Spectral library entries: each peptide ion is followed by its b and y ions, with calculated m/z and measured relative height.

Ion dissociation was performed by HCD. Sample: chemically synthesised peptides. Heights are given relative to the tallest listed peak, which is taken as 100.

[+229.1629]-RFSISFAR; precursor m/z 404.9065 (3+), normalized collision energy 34
175.119 ... 62 "y_1"
193.639 ... 31 "b_1^2"
197.116 ... 2 "y_3^2"
240.632 ... 5 "y_4^2"
246.156 ... 21 "y_2"
267.173 ... 10 "b_2^2"
310.690 ... 18 "b_3^2"
367.232 ... 7 "b_4^2"
386.271 ... 3 "b_1"
393.224 ... 36 "y_3"
410.748 ... 51 "b_5^2"
480.257 ... 100 "y_4"
484.282 ... 38 "b_6^2"
519.800 ... 21 "b_7^2"
593.341 ... 11 "y_5"
620.372 ... 1 "b_3"
680.373 ... 7 "y_6"
820.488 ... 5 "b_5"
827.441 ... 5 "y_7"
967.556 ... 2 "b_6"

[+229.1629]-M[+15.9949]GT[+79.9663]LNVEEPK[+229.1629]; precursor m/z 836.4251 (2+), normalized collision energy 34
376.276 ... 8 "y_1"
377.206 ... 7 "b_1"
434.227 ... 4 "b_2"
473.328 ... 100 "y_2"
602.371 ... 17 "y_3"
615.241 ... 1 "b_3"
731.414 ... 17 "y_4"
830.482 ... 12 "y_5"
842.368 ... 2 "b_5"
941.436 ... 2 "b_6"
944.525 ... 13 "y_6"
1057.609 ... 18 "y_7"
1199.522 ... 4 "b_8"

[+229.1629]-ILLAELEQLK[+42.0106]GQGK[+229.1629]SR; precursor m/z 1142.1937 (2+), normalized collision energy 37
175.119 ... 8 "y_1"
262.151 ... 5 "y_2"
343.254 ... 91 "b_1"
456.338 ... 100 "b_2"
569.422 ... 57 "b_3"
619.409 ... 5 "y_3"
640.460 ... 39 "b_4"
676.430 ... 13 "y_4"
769.502 ... 55 "b_5"
861.510 ... 25 "y_6"
882.586 ... 16 "b_6"
1011.629 ... 18 "b_7"
1031.616 ... 19 "y_7"
1139.687 ... 13 "b_8"
1144.700 ... 15 "y_8"
1252.771 ... 5 "b_9"
1272.759 ... 19 "y_9"
1401.801 ... 17 "y_10"
1514.885 ... 11 "y_11"
1714.965 ... 5 "y_13"

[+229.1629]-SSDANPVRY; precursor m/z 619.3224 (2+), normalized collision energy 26
182.081 ... 1 "y_1"
317.202 ... 6 "b_1"
338.182 ... 3 "y_2"
404.234 ... 2 "b_2"
519.261 ... 98 "b_3"
528.785 ... 45 "b_8^2"
534.303 ... 7 "y_4"
590.298 ... 9 "b_4"
648.346 ... 2 "y_5"
704.341 ... 58 "b_5"
719.383 ... 100 "y_6"
834.410 ... 4 "y_7"
900.462 ... 11 "b_7"
921.442 ... 7 "y_8"

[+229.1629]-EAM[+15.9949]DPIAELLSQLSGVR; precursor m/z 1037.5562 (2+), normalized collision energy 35
175.119 ... 13 "y_1"
274.187 ... 1 "y_2"
331.209 ... 12 "y_3"
359.213 ... 20 "b_1"
418.241 ... 3 "y_4"
430.250 ... 13 "b_2"
531.325 ... 4 "y_5"
577.285 ... 3 "b_3"
659.383 ... 3 "y_6"
692.312 ... 22 "b_4"
746.416 ... 6 "y_7"
859.500 ... 5 "y_8"
902.449 ... 5 "b_6"
972.584 ... 11 "y_9"
1101.626 ... 6 "y_10"
1102.529 ... 4 "b_8"
1172.663 ... 12 "y_11"
1215.613 ... 3 "b_9"
1285.747 ... 3 "y_12"
1328.697 ... 2 "b_10"
1382.800 ... 100 "y_13"
1497.827 ... 9 "y_14"
1715.900 ... 2 "y_16"

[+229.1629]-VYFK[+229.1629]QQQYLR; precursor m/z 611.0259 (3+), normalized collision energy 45
175.119 ... 100 "y_1"
288.203 ... 13 "y_2"
329.239 ... 70 "b_1"
451.266 ... 12 "y_3"
492.302 ... 63 "b_2"
498.818 ... 58 "b_4^2"
562.847 ... 36 "b_5^2"
579.325 ... 12 "y_4"
596.854 ... 3 "y_7^2"
626.876 ... 29 "b_6^2"
639.370 ... 27 "b_3"
670.388 ... 3 "y_8^2"
690.906 ... 11 "b_7^2"
707.383 ... 13 "y_5"
751.919 ... 12 "y_9^2"
828.979 ... 3 "b_9^2"
835.442 ... 18 "y_6"
1192.700 ... 4 "y_7"
1339.768 ... 3 "y_8"